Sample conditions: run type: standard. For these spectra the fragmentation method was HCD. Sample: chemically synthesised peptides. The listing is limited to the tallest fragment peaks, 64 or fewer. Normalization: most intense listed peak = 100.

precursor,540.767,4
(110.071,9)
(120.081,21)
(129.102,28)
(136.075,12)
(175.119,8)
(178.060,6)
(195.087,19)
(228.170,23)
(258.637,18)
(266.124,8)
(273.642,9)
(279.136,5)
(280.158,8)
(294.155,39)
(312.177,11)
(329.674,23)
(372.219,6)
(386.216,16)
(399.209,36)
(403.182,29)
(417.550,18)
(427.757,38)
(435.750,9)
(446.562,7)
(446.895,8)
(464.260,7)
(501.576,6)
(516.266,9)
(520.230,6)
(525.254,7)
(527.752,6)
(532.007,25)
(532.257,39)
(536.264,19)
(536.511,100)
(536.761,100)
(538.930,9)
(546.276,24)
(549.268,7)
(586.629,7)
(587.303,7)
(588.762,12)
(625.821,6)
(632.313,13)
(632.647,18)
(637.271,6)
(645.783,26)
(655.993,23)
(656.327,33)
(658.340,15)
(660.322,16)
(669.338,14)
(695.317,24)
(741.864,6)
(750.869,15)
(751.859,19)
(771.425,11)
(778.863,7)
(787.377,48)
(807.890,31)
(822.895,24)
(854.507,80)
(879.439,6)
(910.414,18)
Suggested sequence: GHAHLAALVNHESYNFSHR (near certain)
Mods: none; Chemical formula: C95H138N32O27; Theoretical neutral mass: 2159.0409 Da; Intensity explained: 78%; Order not shown by the fragments: G1-H2
Fragment ions:
(110.071,9) = imm. H
(120.081,21) = imm. F
(129.102,28) = unassigned
(136.075,12) = imm. Y
(175.119,8) = y1
(178.060,6) = unassigned
(195.087,19) = b2
(228.170,23) = unassigned
(258.637,18) = b5(2+)
(266.124,8) = b3
(273.642,9) = y4(2+)
(279.136,5) = unassigned
(280.158,8) = unassigned
(294.155,39) = b6(2+)
(312.177,11) = y2
(329.674,23) = b7(2+)
(372.219,6) = unassigned
(386.216,16) = b8(2+)
(399.209,36) = y3
(403.182,29) = b4
(417.550,18) = b12(3+)
(427.757,38) = unassigned
(435.750,9) = b9(2+)
(446.562,7) = b13(3+)
(446.895,8) = b13(3+) isotope
(464.260,7) = int. LVNH
(501.576,6) = y12(3+)
(516.266,9) = b5
(520.230,6) = y8(2+)
(525.254,7) = y13(3+)
(527.752,6) = unassigned
(532.007,25) = unassigned
(532.257,39) = unassigned
(536.264,19) = p-18(4+)
(536.511,100) = p-17(4+)
(536.761,100) = p-17(4+) isotope
(538.930,9) = b15(3+)
(546.276,24) = y4
(549.268,7) = unassigned
(586.629,7) = y15(3+)
(587.303,7) = b6
(588.762,12) = y9(2+)
(625.821,6) = b12(2+)
(632.313,13) = y16(3+)
(632.647,18) = y16(3+) isotope
(637.271,6) = y10-17(2+)
(645.783,26) = y10(2+)
(655.993,23) = y17(3+)
(656.327,33) = y17(3+) isotope
(658.340,15) = b7
(660.322,16) = y5
(669.338,14) = b13(2+)
(695.317,24) = y11(2+)
(741.864,6) = b14-18(2+)
(750.869,15) = b14(2+)
(751.859,19) = y12(2+)
(771.425,11) = b8
(778.863,7) = y13-17(2+)
(787.377,48) = y13(2+)
(807.890,31) = b15(2+)
(822.895,24) = y14(2+)
(854.507,80) = unassigned
(879.439,6) = y15(2+)
(910.414,18) = y7